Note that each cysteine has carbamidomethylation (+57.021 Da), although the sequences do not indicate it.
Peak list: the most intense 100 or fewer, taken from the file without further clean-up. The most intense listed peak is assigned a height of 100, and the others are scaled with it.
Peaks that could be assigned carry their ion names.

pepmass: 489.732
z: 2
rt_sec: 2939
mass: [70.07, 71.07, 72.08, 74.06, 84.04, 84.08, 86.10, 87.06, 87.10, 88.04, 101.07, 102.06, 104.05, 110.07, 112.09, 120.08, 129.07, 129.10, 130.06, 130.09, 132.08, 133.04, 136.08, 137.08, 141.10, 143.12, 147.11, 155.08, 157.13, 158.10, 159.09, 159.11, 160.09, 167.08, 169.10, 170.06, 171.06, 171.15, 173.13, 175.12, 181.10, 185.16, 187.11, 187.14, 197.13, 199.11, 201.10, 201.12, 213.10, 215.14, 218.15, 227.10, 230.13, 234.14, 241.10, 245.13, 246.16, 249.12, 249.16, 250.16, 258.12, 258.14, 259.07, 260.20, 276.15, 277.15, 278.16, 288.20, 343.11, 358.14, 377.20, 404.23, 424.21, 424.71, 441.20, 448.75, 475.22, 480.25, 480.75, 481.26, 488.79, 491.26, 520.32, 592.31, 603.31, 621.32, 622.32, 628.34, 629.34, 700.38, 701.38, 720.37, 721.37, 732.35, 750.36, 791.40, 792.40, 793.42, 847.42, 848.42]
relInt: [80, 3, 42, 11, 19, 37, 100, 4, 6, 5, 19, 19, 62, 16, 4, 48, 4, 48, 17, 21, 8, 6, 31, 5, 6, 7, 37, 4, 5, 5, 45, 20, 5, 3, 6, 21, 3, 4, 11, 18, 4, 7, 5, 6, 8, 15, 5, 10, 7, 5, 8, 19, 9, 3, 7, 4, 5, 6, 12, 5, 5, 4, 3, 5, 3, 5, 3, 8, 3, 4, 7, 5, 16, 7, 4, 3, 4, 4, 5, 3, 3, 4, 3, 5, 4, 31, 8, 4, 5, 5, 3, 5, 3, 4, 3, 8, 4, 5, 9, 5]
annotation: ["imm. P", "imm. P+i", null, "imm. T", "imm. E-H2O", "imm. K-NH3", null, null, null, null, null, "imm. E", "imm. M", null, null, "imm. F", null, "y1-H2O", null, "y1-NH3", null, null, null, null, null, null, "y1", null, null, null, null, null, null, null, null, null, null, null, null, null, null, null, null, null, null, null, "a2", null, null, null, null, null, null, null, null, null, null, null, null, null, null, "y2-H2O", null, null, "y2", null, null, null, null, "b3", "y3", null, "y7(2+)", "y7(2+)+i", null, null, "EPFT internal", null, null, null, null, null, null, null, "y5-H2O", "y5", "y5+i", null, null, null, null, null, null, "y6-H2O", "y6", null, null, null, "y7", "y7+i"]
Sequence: MPEPFTEK
ID confidence: 99%
Competing matches: n/a
Modifications: none
Protein's organism: Sparus aurata
Measured neutral mass: 977.449 Da

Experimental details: Sample origin: Sparus aurata. Sample conditions: material: skin mucus; treatment: hypoxia. Protease for the digest: trypsin. The mass spectrometer used for acquisition was Q Exactive.